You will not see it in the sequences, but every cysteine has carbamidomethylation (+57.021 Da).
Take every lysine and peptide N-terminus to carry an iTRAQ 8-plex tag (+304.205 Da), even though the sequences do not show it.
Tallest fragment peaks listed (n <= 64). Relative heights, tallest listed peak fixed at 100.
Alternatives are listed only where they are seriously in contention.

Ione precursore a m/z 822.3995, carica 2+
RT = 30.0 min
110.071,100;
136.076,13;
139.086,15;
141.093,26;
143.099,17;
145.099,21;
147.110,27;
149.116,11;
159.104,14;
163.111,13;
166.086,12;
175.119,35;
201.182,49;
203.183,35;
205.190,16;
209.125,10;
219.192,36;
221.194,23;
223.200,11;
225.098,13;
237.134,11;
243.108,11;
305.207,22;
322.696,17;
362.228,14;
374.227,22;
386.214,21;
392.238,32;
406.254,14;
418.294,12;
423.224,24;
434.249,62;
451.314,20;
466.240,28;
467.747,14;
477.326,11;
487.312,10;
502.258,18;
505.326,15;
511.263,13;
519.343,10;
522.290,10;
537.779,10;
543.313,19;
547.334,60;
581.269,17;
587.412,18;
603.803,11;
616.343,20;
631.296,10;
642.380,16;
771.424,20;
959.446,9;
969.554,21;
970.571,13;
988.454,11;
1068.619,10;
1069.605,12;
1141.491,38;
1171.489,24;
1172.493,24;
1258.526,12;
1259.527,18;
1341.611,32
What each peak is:
imm. H	110.071
imm. Y	136.076
y1	166.086
b1	406.254
b6-H2O^2	502.258
b6^2	511.263
b7-H2O^2	537.779
b2	543.313
b8^2	603.803
b3	642.380
b4	771.424
Candidate peptides:
#1 THVEYSANQGSF 85%
#2 something else 15%
Share of listed intensity explained: 19% | Bond coverage: 7 of 11 | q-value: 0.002 | Cleavage: one end was not made by the enzyme | Order taken from the database: Y5-S6, A7-N8, Q9-S11

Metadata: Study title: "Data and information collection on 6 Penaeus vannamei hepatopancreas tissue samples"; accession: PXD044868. Sample organism: Penaeus vannamei. Recorded for this sample: material: hepatopancreas; treatment: white spot syndrome virus infection; time: 12 h post infection. The enzyme used for digestion was trypsin. The measurements were made on Q Exactive HF.